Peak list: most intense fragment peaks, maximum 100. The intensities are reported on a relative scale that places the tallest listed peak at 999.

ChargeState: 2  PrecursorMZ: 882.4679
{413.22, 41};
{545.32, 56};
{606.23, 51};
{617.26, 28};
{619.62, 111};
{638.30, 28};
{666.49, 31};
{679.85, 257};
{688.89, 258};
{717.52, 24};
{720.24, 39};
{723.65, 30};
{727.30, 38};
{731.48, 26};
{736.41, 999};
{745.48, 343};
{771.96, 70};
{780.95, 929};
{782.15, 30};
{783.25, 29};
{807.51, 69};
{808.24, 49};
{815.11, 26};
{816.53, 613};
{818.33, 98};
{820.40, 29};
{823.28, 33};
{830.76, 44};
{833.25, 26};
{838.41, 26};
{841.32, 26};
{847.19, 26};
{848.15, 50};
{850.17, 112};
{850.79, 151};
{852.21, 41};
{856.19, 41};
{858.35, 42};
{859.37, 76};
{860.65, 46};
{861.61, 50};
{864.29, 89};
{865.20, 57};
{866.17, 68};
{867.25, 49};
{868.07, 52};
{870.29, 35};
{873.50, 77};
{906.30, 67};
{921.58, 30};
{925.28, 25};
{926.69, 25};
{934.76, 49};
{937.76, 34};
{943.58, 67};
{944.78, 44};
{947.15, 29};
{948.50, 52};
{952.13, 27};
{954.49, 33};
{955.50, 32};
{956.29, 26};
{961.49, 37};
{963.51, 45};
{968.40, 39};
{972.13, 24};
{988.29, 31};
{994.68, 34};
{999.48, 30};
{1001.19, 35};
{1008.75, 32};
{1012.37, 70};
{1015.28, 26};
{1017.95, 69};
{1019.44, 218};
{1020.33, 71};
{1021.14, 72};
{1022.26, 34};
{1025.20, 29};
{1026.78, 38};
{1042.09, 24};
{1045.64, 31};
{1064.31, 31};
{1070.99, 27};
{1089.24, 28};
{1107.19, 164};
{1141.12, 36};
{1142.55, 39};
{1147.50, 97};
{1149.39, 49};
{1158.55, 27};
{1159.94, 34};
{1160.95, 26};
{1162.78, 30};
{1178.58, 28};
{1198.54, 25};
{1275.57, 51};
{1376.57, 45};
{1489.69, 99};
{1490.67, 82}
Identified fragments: [(617.26, "y6"), (745.48, "y7"), (858.35, "y8"), (1158.55, "y10"), (606.23, "b3"), (720.24, "b4"), (906.30, "b5"), (1019.44, "b6"), (1147.50, "b7"), (1275.57, "b8"), (1376.57, "b9"), (1489.69, "b10"), (727.30, "y7-H2O"), (841.32, "y8-NH3"), (1020.33, "b6 13C"), (1490.67, "b10 13C")]
Top candidate: [TMT6plex]-NYVNWIQQTIAAN
Probability correct: 90%
Modifications: a TMT 6/10/11-plex tag on the N-terminus; Molecular formula: C77[13C]4H123N20[15N]O23; Calculated monoisotopic mass: 1762.9205 Da; Share of listed intensity explained: 17%; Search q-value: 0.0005; Protein's organism: Sus scrofa; Precursor neutral mass: 1762.921 Da; Peptide ends: one end was not made by the enzyme; Residues the ladder does not order: N1-V3, A11-N13

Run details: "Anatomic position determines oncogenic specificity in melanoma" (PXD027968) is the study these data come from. The sample derives from Homo sapiens. enzyme=trypsin. Fragmentation was carried out by CID, with Orbitrap Fusion Lumos as the instrument. Fragment m/z values are accurate only to about 0.5.